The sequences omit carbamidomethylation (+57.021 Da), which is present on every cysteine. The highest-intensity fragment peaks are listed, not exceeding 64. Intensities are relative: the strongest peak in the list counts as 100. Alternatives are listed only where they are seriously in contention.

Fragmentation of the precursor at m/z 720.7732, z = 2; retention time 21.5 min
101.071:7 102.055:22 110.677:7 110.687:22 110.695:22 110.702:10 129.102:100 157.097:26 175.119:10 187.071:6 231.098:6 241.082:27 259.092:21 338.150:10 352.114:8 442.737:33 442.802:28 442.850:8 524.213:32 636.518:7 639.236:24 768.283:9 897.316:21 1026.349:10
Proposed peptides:
1. GVEEEEEDGEM(diox)R, probability 90%
Theoretical neutral mass: 1439.5358 Da
Mass error: -2.8 ppm
Intensity explained: 68%
Bonds covered: 8 of 11
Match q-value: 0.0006
Protein: Small nuclear ribonucleoprotein F (SNRPF, P62306)
Protein positions: 74-85
Protein's organism: Homo sapiens
Ions assigned: [(129.102, "a2"), (524.213, "y4"), (241.082, "int EE-H2O"), (157.097, "b2"), (639.236, "y5"), (102.055, "imm(E)"), (897.316, "y7"), (259.092, "int EE"), (175.119, "y1"), (1026.349, "y8"), (338.150, "y2"), (768.283, "y6"), (231.098, "int EE-CO"), (187.071, "int GE")]

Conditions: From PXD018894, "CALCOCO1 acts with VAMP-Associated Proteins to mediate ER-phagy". Origin (species): Homo sapiens. Experimental condition: strain: Flp-In T-REx HEK293; material: cell lysate; genotype: stable expression of EGFP-CALCOCO1; treatment: bait: EGFP-CALCOCO1; extract: GFP immunoprecipitate. Protease: trypsin. Acquisition details: instrument Q Exactive, fragmentation HCD.